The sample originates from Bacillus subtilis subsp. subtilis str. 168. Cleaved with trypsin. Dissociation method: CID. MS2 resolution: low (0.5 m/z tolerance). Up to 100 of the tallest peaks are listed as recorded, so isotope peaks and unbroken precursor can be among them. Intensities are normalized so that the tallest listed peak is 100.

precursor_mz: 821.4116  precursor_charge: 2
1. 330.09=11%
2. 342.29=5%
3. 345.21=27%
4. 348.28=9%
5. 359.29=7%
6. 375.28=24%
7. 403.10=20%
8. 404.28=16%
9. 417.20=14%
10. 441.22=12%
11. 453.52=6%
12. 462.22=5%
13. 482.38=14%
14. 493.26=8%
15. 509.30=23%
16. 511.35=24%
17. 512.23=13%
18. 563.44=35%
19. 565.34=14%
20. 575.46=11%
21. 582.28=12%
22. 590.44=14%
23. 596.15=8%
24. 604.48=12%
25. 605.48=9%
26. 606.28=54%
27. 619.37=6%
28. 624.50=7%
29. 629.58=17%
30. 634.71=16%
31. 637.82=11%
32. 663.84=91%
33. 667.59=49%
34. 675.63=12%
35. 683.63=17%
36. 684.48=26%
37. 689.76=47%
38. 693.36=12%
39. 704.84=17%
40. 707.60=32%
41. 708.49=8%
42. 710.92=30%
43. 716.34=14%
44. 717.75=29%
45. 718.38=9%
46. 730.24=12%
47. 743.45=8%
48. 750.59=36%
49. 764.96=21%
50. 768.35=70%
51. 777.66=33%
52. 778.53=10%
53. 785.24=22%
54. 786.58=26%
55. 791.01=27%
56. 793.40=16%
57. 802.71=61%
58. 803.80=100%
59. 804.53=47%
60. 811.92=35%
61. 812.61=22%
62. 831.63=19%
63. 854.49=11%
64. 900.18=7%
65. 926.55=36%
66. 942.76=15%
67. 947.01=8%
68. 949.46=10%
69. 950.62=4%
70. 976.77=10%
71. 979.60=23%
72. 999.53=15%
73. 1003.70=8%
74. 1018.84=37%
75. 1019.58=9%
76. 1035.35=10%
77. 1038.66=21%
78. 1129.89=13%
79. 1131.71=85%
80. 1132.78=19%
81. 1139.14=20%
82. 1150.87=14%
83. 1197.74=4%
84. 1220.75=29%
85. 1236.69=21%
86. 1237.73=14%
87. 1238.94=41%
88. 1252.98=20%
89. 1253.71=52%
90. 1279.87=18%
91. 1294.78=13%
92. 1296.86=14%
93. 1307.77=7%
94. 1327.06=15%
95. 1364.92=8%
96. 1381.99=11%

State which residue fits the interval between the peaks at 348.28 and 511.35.
The spacing comes out at 163.07. That corresponds to tyrosine (Y), residue mass 163.06.

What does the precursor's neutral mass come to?
Mass (neutral) 1640.809 Da, computed as (m/z − 1.00728) × 2.

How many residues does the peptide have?
Residue count: 15.

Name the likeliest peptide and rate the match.
LM[Oxidation]SYIDDIASISAAR
Estimated confidence: 0.99

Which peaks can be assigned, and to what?
b3	348.28
b4-H2O	493.26
b4	511.35
y6	604.48
b5	624.50
y7	675.63
precursor-H2O^2	812.61
b7	854.49
y10	1018.84
b9	1038.66
y11	1131.71
y11+i	1132.78
b11-H2O	1220.75
b11	1238.94
y12	1294.78
b12-H2O	1307.77
y13-NH3	1364.92
y13	1381.99